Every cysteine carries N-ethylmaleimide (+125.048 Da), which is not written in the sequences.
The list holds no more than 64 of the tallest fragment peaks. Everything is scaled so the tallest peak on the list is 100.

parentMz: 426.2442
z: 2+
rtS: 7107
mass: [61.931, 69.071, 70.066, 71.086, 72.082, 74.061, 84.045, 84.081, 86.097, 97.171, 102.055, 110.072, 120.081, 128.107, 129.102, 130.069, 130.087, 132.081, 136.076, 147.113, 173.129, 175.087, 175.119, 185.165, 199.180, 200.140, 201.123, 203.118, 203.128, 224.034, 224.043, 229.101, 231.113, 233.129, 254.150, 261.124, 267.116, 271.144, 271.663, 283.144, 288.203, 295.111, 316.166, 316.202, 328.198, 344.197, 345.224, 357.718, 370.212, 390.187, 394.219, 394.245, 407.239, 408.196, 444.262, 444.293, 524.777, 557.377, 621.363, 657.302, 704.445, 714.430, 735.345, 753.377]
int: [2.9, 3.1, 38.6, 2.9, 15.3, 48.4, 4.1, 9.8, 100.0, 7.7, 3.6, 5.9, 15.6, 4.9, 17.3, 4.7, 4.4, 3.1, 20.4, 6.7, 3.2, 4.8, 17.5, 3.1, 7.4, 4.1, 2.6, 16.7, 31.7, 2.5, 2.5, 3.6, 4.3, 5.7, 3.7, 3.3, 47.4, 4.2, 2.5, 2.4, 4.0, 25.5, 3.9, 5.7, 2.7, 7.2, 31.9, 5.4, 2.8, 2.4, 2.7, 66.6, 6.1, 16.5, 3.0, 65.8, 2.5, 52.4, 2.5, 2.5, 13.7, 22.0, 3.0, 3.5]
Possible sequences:
  M(+15.99)FIVGLR, 0.99
PTMs: oxidation on M1
Calculated mass: 850.4735 Da
Error: +0.4 ppm
Bonds covered: 6 of 6
Precursor neutral mass: 850.474 Da
Assignments: 72.08 [imm V]; 86.10 [imm L/I]; 120.08 [imm F]; 175.12 [y1]; 231.11 [b2-CH4SO]; 267.12 [a2]; 288.20 [y2]; 295.11 [b2]; 328.20 [y3-NH3]; 344.20 [b3-CH4SO]; 345.22 [y3]; 390.19 [b3-H2O]; 394.25 [precursor-CH4SO²⁺]; 408.20 [b3]; 444.29 [y4]; 557.38 [y5]; 704.45 [y6]

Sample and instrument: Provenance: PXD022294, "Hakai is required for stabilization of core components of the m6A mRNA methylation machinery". Source species: Drosophila melanogaster. Conditions of this sample: strain: S2R+; material: cells; genotype: control knockdown (lacZ dsRNA). The digesting enzyme was trypsin. Instrument used: Q Exactive Plus. Fragmentation used: HCD.